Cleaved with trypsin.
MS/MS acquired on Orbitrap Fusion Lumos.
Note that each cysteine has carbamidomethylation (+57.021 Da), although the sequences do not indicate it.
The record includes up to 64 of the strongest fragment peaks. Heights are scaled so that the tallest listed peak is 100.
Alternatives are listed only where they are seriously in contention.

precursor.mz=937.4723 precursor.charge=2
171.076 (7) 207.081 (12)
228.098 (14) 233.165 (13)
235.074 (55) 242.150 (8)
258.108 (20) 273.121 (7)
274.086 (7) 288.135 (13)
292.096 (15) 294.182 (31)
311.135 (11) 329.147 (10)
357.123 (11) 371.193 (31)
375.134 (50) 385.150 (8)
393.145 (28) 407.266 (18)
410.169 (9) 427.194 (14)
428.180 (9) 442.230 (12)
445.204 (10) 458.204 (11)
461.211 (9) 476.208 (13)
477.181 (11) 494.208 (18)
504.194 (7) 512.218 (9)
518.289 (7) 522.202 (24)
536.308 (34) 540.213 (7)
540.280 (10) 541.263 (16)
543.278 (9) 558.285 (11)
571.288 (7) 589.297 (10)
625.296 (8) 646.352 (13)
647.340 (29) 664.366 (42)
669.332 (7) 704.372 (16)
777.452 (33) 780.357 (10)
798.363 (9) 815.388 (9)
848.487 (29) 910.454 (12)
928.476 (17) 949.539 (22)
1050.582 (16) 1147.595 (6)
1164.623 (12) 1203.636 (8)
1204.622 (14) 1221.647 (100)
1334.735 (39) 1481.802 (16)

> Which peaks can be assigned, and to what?
y2 +FK 294.182
y3 +L 407.266
y4 +E 536.308
y5 +Q 664.366
y6 +I 777.452
y7 +A 848.487
y8 +T 949.539
y9 +T 1050.582
y10 +N 1164.623
y11 +G 1221.647
y12 +I 1334.735
y13 +F 1481.802
b2 +M(+15.99)S 235.074
b3 +G 292.096
b4 +T 393.145
b5 +F 540.213
y5-H2O 646.352
y5-NH3 647.340
y10-NH3 1147.595
y11-H2O 1203.636
y11-NH3 1204.622
b2-CH4SO 171.076
b3-CH4SO 228.098
b3-H2O 274.086
b4-CH4SO 329.147
b4-H2O 375.134
b5-H2O 522.202
b6-CH4SO 589.297
a2 207.081
a5 512.218
parent-H2O^2+ 928.476
int(IQ) 242.150
int(QE) 258.108
int(GNT) 273.121
int(IQE) 371.193
int(AIQE) 442.230

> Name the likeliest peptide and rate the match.
M(+15.99)SGTFIGNTTAIQELFK - high